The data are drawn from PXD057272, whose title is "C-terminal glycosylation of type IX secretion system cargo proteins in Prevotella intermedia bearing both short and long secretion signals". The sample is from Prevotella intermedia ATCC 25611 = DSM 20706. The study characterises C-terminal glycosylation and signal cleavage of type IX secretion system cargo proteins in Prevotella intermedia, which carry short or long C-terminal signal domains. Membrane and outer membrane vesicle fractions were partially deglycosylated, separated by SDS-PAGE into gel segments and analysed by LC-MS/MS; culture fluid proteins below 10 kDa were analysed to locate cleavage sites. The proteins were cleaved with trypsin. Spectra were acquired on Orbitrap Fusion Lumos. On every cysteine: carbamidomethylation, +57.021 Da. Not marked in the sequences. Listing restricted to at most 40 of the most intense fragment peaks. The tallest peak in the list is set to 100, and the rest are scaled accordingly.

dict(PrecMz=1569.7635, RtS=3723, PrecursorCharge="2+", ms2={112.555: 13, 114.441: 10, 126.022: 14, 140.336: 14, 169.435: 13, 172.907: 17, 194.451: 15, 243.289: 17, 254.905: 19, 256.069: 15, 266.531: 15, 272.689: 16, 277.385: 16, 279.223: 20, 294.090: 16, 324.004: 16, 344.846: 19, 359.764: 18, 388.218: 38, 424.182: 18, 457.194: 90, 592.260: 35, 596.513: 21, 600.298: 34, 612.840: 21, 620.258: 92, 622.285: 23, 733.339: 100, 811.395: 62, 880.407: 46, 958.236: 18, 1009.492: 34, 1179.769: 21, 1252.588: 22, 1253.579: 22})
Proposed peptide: (+26.02)-VSEDYLFSQITTYTLVNEPTPNPDPSGK
Assignment confidence: 40%
Peak annotations: y4 at 388.218; int. PNPD at 424.182; b4 at 457.194; a5 at 592.260; y6 at 600.298; b5 at 620.258; int. PTPNPD at 622.285; b6 at 733.339; y8 at 811.395; b7 at 880.407; y10 at 1009.492; y12 at 1252.588